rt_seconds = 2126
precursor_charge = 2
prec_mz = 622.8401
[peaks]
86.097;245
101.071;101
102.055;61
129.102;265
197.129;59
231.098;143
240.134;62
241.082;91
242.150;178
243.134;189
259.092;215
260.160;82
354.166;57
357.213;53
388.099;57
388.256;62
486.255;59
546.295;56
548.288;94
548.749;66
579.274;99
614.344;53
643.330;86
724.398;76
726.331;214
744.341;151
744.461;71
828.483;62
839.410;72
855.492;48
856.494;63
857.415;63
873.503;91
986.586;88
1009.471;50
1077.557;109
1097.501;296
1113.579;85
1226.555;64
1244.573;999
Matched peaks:
260.160: y(2)
388.256: y(3)
744.461: y(6)
873.503: y(7)
986.586: y(8)
259.092: b(2)
744.341: b(6)
1113.579: b(9)
242.150: y(2)-18
243.134: y(2)-17
855.492: y(7)-18
241.082: b(2)-18
354.166: b(3)-18
726.331: b(6)-18
839.410: b(7)-18
548.288: b(9)-18^2
102.055: a(1)
231.098: a(2)
357.213: int. KDI
486.255: int. IEKD
86.097: imm L/I
101.071: imm Q
Candidate: EEIEKDIKQL, 0.99
Modified residues: none | Molecular formula: C54H93N13O20 | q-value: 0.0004 | Source protein: Envoplakin (EVPL, Q92817) | Species: Homo sapiens | Order not fixed by the main ion series: K5-D6

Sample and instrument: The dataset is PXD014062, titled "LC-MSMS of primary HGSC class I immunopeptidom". This sample is of Homo sapiens origin. Tumor homogenized in CHAPS lysis buffer; MHC class I peptides immunoprecipitated with W6/32 antibody beads, dried; nano-LC C18 56-min gradient on Q Exactive HF, data-dependent top-20 MS/MS. Conditions of this sample: material: ovarian tumor tissue; clinical group: high-grade serous ovarian carcinoma; extract: MHC class I immunoprecipitated peptides (W6/32). The peptides were not produced by a protease digestion step. Acquired on Q Exactive HF.